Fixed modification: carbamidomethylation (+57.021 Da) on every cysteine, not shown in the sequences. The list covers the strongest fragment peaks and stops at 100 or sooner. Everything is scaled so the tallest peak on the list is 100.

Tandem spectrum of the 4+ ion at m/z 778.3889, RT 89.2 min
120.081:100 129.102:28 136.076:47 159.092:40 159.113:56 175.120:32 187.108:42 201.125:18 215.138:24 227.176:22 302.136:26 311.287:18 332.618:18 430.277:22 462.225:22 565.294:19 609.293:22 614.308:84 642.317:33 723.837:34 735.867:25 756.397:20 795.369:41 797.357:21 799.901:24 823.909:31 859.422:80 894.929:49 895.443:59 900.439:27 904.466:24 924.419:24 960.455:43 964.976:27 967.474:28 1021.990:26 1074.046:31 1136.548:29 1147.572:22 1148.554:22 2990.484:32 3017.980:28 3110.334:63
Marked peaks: y(1)+ +R (175.120) | y(4)+ +AAL (430.277) | y(7)+ +NPD (756.397) | y(10)+ +HDQ (1136.548) | y(11)++ +F (642.317) | y(12)++ +Y (723.837) | y(14)++ +SI (823.909) | y(15)++ +A (859.422) | y(16)++ +A (894.929) | y(17)++ +M (960.455) | b(2)+ +SV (187.108) | b(3)+ +D (302.136) | a(2)+ (159.113) | int VT (201.125) | int LL (227.176) | Imm-F (120.081) | Imm-Y (136.076)
Possible sequences:
1. SVDVTNTTFLLMAASIYFHDQNPDAALR | fairly confident
Molecular formula: C138H212N36O44S
Calculated monoisotopic mass: 3109.5179 Da
Intensity explained: 46%
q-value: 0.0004

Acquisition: Sample species: Mus musculus. Sample details: material: primary myoblasts; genotype: floxed control (Tnf flox); time: 2 days differentiation; extract: cytoplasmic protein fraction. Protease for the digest: trypsin. Spectra were recorded on Orbitrap Exploris 480 using HCD fragmentation.